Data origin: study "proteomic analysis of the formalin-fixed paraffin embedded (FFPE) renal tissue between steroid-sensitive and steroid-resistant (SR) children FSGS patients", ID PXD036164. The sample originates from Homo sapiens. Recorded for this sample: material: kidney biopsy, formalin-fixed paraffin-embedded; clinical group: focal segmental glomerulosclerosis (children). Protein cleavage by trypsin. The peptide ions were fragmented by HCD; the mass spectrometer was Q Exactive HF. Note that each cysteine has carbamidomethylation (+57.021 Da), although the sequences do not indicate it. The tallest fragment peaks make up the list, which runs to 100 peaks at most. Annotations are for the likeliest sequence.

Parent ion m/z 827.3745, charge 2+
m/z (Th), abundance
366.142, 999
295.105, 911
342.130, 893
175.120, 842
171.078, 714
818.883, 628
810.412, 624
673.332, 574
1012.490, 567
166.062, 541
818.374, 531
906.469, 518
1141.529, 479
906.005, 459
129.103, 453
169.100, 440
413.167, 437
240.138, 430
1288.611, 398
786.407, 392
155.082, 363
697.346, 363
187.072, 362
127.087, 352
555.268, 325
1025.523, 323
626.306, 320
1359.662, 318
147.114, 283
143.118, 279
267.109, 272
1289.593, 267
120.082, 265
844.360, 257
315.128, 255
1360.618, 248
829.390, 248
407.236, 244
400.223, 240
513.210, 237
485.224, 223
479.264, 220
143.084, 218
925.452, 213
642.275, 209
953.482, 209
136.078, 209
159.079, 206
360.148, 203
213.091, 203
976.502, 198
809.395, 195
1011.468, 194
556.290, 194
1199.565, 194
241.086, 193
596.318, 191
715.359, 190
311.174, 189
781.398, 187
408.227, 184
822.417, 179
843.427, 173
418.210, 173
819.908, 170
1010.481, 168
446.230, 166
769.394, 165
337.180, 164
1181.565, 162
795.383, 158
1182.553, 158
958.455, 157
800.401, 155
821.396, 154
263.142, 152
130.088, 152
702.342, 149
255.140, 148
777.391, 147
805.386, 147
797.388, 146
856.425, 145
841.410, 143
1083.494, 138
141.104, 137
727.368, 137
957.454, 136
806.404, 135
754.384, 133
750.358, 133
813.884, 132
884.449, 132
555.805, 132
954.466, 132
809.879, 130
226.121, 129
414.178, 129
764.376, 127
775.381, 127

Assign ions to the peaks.
175.120  y(1)
418.210  y(3)
555.268  y(4)
626.306  y(5)
697.346  y(6)
810.412  y(7)
925.452  y(8)
1012.490  y(9)
1141.529  y(10)
1288.611  y(11)
1359.662  y(12)
166.062  b(1)
295.105  b(2)
366.142  b(3)
513.210  b(4)
267.109  a(2)
818.374  precursor-H2O++
120.082  imm. F

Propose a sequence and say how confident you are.
(fo)-HEAFESDLAAHQDR
Confidence in the match: probable, 90%

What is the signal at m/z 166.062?
m/z 166.062 is due to b(1), that is, the first residue (H), charge 1+.

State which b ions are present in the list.
b1, b2, b3 and b4.

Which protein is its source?
Alpha-actinin-1 (ACTN1, P12814), residues 437 to 450; number of other genes with the same peptide: 3.